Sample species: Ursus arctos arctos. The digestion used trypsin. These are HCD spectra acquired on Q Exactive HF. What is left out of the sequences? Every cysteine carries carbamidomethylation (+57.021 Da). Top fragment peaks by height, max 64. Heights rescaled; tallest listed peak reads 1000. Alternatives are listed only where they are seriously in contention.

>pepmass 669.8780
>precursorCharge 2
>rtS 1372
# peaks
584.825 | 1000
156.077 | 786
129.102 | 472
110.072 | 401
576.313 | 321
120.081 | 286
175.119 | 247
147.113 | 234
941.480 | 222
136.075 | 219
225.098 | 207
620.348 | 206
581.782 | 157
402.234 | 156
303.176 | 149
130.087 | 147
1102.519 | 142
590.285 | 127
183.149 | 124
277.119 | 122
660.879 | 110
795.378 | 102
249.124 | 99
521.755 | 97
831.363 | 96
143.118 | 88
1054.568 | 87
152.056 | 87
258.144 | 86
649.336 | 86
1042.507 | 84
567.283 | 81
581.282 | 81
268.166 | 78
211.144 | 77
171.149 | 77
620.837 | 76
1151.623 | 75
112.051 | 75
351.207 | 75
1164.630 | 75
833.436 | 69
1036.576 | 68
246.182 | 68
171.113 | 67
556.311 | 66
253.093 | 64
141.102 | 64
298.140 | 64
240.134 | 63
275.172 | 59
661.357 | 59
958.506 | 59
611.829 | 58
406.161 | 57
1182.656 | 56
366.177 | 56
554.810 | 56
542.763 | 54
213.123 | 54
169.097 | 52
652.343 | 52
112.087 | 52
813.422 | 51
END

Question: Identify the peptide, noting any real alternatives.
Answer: VAPLGAELREGAR
Reliability: very strong, 99%

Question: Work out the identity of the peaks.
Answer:
immonium R-NH3	112.087
a2	143.118
b2	171.113
y1	175.119
b3	268.166
y3	303.176
y6^2	351.207
y11-NH3^2	576.313
y11^2	584.825
y12-NH3^2	611.829
y12^2	620.348
parent-H2O^2	660.879
parent-NH3^2	661.357
y7-NH3	813.422
y9-NH3	941.480
y9	958.506
b10	1036.576
y10-NH3	1054.568
y11-NH3	1151.623
b12	1164.630

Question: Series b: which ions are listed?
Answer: b2, b3, b10 and b12.

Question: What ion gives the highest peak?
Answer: m/z 584.825 = y11^2; the last 11 residues (PLGAELREGAR), charge 2+.

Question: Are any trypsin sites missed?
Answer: Uncut after R9; total 1.